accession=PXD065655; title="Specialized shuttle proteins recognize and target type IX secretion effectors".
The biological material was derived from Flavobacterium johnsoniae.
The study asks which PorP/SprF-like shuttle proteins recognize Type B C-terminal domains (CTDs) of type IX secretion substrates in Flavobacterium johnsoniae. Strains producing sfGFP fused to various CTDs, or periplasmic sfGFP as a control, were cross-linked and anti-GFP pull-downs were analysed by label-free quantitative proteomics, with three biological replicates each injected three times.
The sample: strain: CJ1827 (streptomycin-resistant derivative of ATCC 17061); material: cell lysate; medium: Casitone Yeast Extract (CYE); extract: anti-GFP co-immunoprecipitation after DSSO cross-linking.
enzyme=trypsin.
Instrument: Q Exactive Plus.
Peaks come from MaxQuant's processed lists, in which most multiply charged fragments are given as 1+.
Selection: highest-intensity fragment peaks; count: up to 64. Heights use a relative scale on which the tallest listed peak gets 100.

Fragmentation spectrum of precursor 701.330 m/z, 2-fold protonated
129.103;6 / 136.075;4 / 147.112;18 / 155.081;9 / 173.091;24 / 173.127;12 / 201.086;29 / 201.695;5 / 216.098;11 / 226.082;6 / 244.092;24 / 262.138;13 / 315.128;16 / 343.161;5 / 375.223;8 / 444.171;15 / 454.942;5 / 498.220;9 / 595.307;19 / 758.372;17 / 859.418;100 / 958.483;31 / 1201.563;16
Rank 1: AENEVTYGYLDK
How sure: 99%
PTMs: none
Calculated mass: 1400.6460 Da
Share of listed intensity explained: 90%
Backbone bonds with an ion: 9 of 11
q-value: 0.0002
From protein: prolyl oligopeptidase (SAMN05444388_101632, A0A1M5GZK3)
Protein positions: 60-71
Annotated peaks: 129.10 -> y1-H2O | 136.08 -> Imm-Y | 147.11 -> y1 | 173.09 -> a2 | 201.09 -> b2 | 216.10 -> int. EN-CO | 226.08 -> int. EN-H2O | 244.09 -> int. EN | 262.14 -> y2 | 315.13 -> b3 | 343.16 -> int. NEV | 375.22 -> y3 | 444.17 -> b4 | 595.31 -> y5 | 758.37 -> y6 | 859.42 -> y7 | 958.48 -> y8 | 1201.56 -> y10